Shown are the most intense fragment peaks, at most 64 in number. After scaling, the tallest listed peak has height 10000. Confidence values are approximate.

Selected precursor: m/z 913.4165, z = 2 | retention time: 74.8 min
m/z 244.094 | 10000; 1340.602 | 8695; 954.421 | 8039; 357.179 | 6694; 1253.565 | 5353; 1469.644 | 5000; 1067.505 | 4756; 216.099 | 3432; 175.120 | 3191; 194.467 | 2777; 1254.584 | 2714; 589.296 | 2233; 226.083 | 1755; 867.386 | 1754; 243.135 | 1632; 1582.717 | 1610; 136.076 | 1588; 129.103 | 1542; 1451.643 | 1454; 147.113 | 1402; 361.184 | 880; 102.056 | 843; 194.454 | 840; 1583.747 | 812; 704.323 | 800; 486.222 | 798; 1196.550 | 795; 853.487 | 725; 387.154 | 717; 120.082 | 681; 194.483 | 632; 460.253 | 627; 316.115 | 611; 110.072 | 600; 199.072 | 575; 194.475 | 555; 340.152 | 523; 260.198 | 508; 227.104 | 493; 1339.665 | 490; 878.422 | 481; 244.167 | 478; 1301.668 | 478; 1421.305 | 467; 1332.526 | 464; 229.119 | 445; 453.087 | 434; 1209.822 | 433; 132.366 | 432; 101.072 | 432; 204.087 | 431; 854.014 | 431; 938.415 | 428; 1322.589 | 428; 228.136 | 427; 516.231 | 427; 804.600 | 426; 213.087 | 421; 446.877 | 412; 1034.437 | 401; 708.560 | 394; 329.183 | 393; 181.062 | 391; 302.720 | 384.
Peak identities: 175.120: y1; 361.184: y3; 460.253: y4; 589.296: y5; 704.323: y6; 867.386: y7; 954.421: y8; 1067.505: y9; 1196.550: y10; 1253.565: y11; 1340.602: y12; 1469.644: y13; 1582.717: y14; 244.094: b2; 357.179: b3; 486.222: b4; 1322.589: y12-H2O; 1451.643: y13-H2O; 226.083: b2-H2O; 340.152: b3-NH3; 216.099: a2; 329.183: a3; 229.119: int. EV; 243.135: int. EL; 102.056: imm(E); 136.076: imm(Y)
Hits:
* NELESGQ[Deamidated]ISYDEVGER	99%
Chemical formula: C75H116N20O33
Intensity explained: 74%
Bonds covered: 13 of 15
Source protein: Desmoplakin (DSP, P15924)
Residues: 2234-2249
Protein's organism: Homo sapiens
Residues the ladder does not order: N1-E2, G14-E15

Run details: The sample originates from Homo sapiens. Sample details: material: saliva; clinical group: healthy; fraction: 8. Fragmentation: HCD.